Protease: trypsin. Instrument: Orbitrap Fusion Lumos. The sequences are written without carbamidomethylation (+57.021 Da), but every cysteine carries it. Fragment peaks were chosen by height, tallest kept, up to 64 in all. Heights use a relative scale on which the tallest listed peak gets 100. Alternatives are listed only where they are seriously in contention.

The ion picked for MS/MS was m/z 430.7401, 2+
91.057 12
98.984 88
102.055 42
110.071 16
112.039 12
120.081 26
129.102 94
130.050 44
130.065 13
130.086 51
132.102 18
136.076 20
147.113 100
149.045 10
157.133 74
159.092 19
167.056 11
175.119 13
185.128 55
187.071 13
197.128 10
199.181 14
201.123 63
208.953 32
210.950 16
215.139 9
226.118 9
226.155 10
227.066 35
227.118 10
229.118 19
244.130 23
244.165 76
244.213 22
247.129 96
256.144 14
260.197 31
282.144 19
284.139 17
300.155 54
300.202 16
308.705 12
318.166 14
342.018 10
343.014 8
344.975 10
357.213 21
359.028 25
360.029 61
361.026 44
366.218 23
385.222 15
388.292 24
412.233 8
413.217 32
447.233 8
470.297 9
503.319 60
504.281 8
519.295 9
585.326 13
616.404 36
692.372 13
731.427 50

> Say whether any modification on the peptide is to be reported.
Yes, the following: acetylation on the N-terminus.

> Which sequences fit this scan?
[Acetyl]-SDLDKLK 0.90; EDIDIKK 0.05
The evidence is split between these peptides.

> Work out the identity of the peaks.
147.113 -> y1, 129.102 -> y1-H2O, 503.319 -> y4, 130.086 -> y1-NH3, 731.427 -> y6, 130.050 -> b1, 102.055 -> a1, 616.404 -> y5, 227.066 -> b2-H2O, 260.197 -> y2, 388.292 -> y3, 366.218 -> y6²⁺, 357.213 -> y6-H2O²⁺, 308.705 -> y5²⁺, 470.297 -> LDKL internal